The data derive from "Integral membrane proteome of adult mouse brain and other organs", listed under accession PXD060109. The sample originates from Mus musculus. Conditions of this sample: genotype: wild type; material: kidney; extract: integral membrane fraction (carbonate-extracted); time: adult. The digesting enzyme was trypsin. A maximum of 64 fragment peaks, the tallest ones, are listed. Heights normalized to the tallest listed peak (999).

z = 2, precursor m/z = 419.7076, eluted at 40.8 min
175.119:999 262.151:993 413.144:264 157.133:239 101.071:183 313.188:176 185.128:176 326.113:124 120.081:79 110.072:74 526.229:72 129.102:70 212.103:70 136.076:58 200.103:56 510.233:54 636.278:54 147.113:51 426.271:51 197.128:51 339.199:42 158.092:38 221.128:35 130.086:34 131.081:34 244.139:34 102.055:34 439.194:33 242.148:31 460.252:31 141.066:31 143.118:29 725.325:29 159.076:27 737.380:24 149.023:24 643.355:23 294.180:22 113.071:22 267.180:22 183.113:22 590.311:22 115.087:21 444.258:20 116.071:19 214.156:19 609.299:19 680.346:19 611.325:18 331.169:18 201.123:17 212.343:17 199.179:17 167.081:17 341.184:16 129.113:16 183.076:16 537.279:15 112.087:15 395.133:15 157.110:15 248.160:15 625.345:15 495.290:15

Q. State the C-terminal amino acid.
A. R = arginine.

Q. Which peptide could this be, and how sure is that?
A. IAQLC(+47.98)SR
ID confidence: 90%
Close rivals: none

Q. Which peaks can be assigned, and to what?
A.
| m/z | ion |
|---|---|
| 175.119 | y1 +R |
| 262.151 | y2 +S |
| 413.144 | y3 +C(+47.98) |
| 526.229 | y4 +L |
| 725.325 | y6 +AQ |
| 185.128 | b2 +IA |
| 313.188 | b3 +Q |
| 426.271 | b4 +L |
| 157.110 | y1-18 |
| 158.092 | y1-17 |
| 244.139 | y2-18 |
| 395.133 | y3-18 |
| 636.278 | y5-18 |
| 157.133 | a2 |
| 200.103 | internal-AQ |
| 214.156 | internal-QL-28 |
| 242.148 | internal-QL |
| 101.071 | Imm-Q |
| 112.087 | Imm-R-17 |
| 129.113 | Imm-R |

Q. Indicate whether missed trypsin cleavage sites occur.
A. Count: 0.

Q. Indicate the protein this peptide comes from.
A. Cubilin (Cubn, Q9JLB4), residues 1462 to 1468.

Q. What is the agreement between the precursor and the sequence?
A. The computed m/z is 419.7080; the error is therefore -1.0 ppm.